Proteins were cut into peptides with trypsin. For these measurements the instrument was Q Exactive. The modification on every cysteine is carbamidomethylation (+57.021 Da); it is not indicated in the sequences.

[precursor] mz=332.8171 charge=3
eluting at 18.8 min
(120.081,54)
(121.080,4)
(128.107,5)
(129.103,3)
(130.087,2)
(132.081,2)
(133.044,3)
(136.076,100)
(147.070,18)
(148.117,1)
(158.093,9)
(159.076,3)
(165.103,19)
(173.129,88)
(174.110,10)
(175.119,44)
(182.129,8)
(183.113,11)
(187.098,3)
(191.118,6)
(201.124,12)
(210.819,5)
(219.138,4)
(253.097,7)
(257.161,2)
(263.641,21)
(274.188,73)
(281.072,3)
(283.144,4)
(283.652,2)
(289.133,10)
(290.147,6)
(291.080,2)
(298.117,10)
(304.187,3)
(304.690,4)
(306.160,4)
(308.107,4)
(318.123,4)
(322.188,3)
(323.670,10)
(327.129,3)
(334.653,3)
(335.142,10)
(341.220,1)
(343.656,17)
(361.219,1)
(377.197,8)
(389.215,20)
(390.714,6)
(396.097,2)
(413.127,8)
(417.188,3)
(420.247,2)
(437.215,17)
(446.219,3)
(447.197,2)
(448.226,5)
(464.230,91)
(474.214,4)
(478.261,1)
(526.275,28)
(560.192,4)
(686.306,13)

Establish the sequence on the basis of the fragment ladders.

Neutral precursor mass: 995.429 Da, from m/z 332.8171 at charge 3+.

y-ion ladder, read starting at the C-terminus, from H2O plus a proton (19.018):
y1 175.119: +156.101 = R
y2 274.188: +99.069 = V
y3 389.215: +115.027 = D
y4 526.275: +137.060 = H
y5 686.306: +160.031 = C(+57.02)
From the last y ion up to MH+: 310.13 = a gap that could be F + Y

Sequence with mass gaps: [310.13 Da]CHDVR.

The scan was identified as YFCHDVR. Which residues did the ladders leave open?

310.13: YF, 310.132 by calculation
Peptide mass: 995.428 Da (calculated).

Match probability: 99%
Labelled peaks: immonium F (120.08) | immonium C(cam) (133.04) | immonium Y (136.08) | y1-NH3 (158.09) | y1 (175.12) | y2-NH3 (257.16) | y4++ (263.64) | y2 (274.19) | a2 (283.14) | int FC (308.11) | y5-H2O++ (334.65) | y5-NH3++ (335.14) | y5++ (343.66) | y3 (389.22) | int CHD (413.13) | y6++ (417.19) | y4 (526.28) | int FCHD (560.19) | y5 (686.31)